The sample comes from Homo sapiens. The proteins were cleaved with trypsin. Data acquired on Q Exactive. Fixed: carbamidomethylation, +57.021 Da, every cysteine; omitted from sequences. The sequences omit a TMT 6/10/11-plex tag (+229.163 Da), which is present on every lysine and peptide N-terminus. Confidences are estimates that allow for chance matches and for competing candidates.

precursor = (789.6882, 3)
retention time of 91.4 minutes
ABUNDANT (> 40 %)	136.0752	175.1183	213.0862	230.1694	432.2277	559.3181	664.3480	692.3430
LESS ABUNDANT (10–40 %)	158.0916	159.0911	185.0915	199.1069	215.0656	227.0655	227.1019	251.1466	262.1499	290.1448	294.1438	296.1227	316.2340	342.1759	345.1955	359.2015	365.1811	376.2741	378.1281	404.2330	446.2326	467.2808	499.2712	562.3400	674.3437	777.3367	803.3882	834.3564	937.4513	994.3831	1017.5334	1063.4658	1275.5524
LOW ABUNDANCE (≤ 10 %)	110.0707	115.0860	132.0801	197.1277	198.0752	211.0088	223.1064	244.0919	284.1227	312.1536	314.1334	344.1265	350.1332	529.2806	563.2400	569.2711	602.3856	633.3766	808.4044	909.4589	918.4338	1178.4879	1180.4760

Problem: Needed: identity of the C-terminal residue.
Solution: R (arginine).

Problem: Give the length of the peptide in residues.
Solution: It has 19 residues.

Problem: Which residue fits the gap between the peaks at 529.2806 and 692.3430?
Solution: The separation is 163.0624, consistent with tyrosine (Y) at residue mass 163.0633.

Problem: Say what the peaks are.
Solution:
136.08,immonium Y
158.09,y1-NH3
175.12,y1
185.09,SP internal
199.11,PE-CO internal
213.09,PD internal
227.10,PE internal
230.17,whole tag
262.15,y2
296.12,PES-H2O internal
314.13,PES internal
342.18,y3-NH3
344.13,PDM internal
345.20,b1
359.20,y3
404.23,a2
432.23,b2
446.23,y4
529.28,b3
559.32,y5
664.35,a4
674.34,y6
692.34,b4
803.39,y7
918.43,b6
1063.47,y9
1178.49,y10
1275.55,y11

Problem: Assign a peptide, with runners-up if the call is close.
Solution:
#1 DSPYPESSPDMEEDLSPSR (prob. 0.99)

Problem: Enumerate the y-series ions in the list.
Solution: y1, y2, y3, y4, y5, y6, y7, y9, y10 and y11.

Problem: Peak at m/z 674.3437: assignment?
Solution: You are looking at y6 at m/z 674.3437, which corresponds to the last 6 residues (DLSPSR), charge 1+.